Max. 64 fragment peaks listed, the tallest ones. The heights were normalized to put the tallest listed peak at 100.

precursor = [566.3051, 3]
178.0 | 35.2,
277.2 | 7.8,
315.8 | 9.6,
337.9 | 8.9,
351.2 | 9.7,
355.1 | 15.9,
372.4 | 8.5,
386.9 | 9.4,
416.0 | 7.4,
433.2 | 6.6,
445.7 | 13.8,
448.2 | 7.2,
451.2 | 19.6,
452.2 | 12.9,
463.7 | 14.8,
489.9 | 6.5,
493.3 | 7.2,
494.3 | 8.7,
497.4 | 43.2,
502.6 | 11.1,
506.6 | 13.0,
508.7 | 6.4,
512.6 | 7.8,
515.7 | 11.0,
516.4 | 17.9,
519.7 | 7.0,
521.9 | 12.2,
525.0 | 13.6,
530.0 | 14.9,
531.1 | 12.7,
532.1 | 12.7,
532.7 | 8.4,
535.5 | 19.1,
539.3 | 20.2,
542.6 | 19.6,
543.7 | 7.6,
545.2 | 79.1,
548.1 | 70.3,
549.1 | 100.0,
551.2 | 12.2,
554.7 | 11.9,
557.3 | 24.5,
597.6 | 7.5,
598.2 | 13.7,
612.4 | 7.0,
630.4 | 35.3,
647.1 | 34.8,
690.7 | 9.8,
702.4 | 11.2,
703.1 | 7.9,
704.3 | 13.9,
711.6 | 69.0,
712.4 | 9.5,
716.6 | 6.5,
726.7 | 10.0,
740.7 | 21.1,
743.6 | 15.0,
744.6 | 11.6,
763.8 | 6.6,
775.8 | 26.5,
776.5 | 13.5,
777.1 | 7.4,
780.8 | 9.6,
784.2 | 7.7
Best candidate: M[+15.9949]KEVAESYLGKQVAK
Match probability: 99%
Not ruled out: n/a
PTMs: oxidation on M1
Calculated mass: 1695.8866 Da
Mass error: +4.1 ppm
Share of listed intensity explained: 27%
Backbone bonds with an ion: 7 of 14
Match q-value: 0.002
Protein: Heat shock 70 kDa protein 4 (P11145)
Precursor neutral mass: 1695.893 Da
Order not shown by the fragments: M1-K2, A5-E6, S7-Y8, G10-V13, A14-K15
Fragment assignments: 711.6 y13++, 497.4 y9++, 630.4 y6, 647.1 y12++, 775.8 y14++ or b14++, 557.3 b5-H2O, 740.7 b13++, 743.6 y7, 704.3 b6, 372.4 y7++, 597.6 y11++, 612.4 y6-H2O

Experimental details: Taxonomy: Trypanosoma brucei. The sample: material: cell lysate; treatment: affinity pull-down with TbUMSBP2 bait; extract: high-salt eluate, SDS-PAGE gel band, tryptic digest. Cleaved with trypsin. The measurements used LTQ Orbitrap as the mass spectrometer and CID for fragmentation. Fragment masses are of low resolution, good to about 0.5 m/z.